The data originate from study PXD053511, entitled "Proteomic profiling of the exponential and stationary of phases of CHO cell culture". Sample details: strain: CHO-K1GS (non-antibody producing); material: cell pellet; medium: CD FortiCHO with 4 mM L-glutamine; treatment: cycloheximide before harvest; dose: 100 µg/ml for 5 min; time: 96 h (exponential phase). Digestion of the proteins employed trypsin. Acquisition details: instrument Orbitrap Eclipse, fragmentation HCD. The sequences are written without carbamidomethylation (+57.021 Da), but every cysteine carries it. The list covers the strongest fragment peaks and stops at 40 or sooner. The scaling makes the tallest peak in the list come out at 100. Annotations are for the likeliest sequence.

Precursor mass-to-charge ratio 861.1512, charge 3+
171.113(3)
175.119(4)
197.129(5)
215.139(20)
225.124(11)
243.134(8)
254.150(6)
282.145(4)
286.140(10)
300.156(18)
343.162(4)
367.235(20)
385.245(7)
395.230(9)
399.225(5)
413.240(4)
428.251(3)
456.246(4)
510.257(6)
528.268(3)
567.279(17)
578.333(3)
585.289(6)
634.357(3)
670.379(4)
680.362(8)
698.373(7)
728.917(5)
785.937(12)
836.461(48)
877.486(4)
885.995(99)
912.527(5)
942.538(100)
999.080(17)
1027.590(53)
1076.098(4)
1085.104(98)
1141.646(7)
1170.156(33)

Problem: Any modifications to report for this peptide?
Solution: Nope.

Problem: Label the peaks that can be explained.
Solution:
y1	175.119
y9	912.527
y11(2+)	578.333
y14(2+)	728.917
y15(2+)	785.937
y16(2+)	836.461
y17(2+)	885.995
y18(2+)	942.538
y19(2+)	999.080
y20(2+)	1027.590
y21(2+)	1085.104
y22(2+)	1141.646
y23(2+)	1170.156
b2	243.134
b3	300.156
b4	413.240
b5	528.268
b6	585.289
b7	698.373
y17-NH3(2+)	877.486
y21-H2O(2+)	1076.098
b2-H2O	225.124
b3-H2O	282.145
b4-H2O	395.230
b5-H2O	510.257
b6-H2O	567.279
b7-H2O	680.362
a2	215.139
a4	385.245
a7	670.379
internal-LG	171.113
internal-GID	286.140
internal-GIDG	343.162
internal-LGID	399.225
internal-IVTN	428.251

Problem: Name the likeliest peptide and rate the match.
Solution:
* ELGIDGLIVTNTTVSRPTGLQGALR (prob. 99%)

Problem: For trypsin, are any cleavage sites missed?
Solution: None.

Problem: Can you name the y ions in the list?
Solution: y1, y9, y11, y14, y15, y16, y17, y18, y19, y20, y21, y22 and y23.

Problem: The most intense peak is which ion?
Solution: Peak m/z 942.538 -> y18(2+): the last 18 residues (IVTNTTVSRPTGLQGALR), charge 2+.

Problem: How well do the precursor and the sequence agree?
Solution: Taking 861.1484 as the calculated m/z, the error equals +3.2 ppm.